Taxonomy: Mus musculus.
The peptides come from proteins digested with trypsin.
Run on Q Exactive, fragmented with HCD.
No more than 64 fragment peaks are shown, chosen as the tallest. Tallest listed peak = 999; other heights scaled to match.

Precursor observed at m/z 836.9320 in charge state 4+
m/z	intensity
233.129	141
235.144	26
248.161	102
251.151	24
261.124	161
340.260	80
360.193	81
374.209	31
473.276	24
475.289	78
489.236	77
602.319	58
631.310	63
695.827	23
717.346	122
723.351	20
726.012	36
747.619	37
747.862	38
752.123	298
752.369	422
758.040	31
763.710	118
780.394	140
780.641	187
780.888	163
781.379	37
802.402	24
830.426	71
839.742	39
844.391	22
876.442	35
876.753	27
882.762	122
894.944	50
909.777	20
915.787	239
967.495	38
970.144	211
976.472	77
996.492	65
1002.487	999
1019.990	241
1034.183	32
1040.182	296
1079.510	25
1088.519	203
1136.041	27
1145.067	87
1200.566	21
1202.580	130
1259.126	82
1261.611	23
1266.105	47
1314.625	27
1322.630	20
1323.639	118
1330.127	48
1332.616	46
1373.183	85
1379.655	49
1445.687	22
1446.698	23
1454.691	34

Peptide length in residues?
Residues: 29.

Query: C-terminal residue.
Lysine [K].

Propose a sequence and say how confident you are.
LILPYVELDLHSYDLGIENRDATNDQVTK (very high)

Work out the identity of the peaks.
248.161: y2; 475.289: y4; 876.442: y8; 1261.611: y11; 631.310: y11 2+; 695.827: y12 2+; 752.369: y13 2+; 780.888: y14 2+; 894.944: y16 2+; 976.472: y17 2+; 1019.990: y18 2+; 1088.519: y19 2+; 726.012: y19 3+; 1145.067: y20 2+; 763.710: y20 3+; 1202.580: y21 2+; 1259.126: y22 2+; 839.742: y22 3+; 1323.639: y23 2+; 882.762: y23 3+; 1373.183: y24 2+; 915.787: y24 3+; 1454.691: y25 2+; 970.144: y25 3+; 1002.487: y26 3+; 752.123: y26 4+; 1040.182: y27 3+; 780.394: y27 4+; 340.260: b3; 1079.510: y19-H2O 2+; 1136.041: y20-H2O 2+; 1314.625: y23-H2O 2+; 1445.687: y25-H2O 2+; 233.129: PY-CO internal; 251.151: LH internal; 261.124: PY internal; 360.193: PYV internal; 374.209: LPY internal; 473.276: LPYV internal; 489.236: PYVE internal; 602.319: PYVEL internal; 717.346: PYVELD internal; 780.641: y27 4+ 13C